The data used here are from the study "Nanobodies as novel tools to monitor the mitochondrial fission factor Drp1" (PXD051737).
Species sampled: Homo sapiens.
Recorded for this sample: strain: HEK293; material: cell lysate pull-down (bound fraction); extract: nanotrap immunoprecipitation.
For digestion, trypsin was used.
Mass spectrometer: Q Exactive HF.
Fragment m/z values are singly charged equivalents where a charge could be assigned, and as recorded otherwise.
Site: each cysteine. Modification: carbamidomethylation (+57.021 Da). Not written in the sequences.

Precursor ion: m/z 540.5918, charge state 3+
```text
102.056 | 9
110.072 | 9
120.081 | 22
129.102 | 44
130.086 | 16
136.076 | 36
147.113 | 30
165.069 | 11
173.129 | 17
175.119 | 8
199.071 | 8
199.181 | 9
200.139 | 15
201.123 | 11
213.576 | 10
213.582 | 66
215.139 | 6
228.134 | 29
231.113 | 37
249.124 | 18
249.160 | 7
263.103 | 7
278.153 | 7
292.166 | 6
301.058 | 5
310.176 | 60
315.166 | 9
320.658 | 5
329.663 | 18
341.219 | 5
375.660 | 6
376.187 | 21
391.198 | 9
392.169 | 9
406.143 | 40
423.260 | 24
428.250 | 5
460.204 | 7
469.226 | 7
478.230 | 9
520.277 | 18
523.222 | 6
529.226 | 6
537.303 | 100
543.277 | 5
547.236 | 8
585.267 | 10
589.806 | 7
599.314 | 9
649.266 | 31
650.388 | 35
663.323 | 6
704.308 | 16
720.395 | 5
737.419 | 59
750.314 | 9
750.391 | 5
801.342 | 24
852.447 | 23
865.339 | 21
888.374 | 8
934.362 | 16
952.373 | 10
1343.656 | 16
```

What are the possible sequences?
EFM(+15.99)KDTDSINLYK
Confidence: secure, 99%
Other contenders: none found

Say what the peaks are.
a(1) (102.056) | immonium F (120.081) | y(1)-H2O (129.102) | y(1)-NH3 (130.086) | immonium Y (136.076) | y(1) (147.113) | int. SI-CO (173.129) | int. IN-CO (200.139) | int. SI (201.123) | int. IN (228.134) | a(2) (249.124) | y(2)-H2O (292.166) | y(2) (310.176) | int. SIN (315.166) | int. INL (341.219) | b(6)-H2O^2 (375.660) | int. NLY (391.198) | b(3)-H2O (406.143) | y(3) (423.260) | int. SINL (428.250) | int. KDTD (460.204) | y(4)-NH3 (520.277) | y(4) (537.303) | y(10)-H2O^2 (589.806) | b(5)-H2O (649.266) | y(5) (650.388) | y(11)-H2O^2 (663.323) | y(6)-NH3 (720.395) | y(6) (737.419) | b(6)-H2O (750.314) | y(7) (852.447) | b(7)-H2O (865.339) | b(8)-H2O (952.373) | y(11) (1343.656)

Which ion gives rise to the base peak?
The signal at m/z 537.303 is annotated y(4): the last 4 residues (NLYK), charge 1+.

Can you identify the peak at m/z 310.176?
The peak at m/z 310.176 is y(2): the last 2 residues (YK), charge 1+.

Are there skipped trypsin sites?
1 skipped, after K4.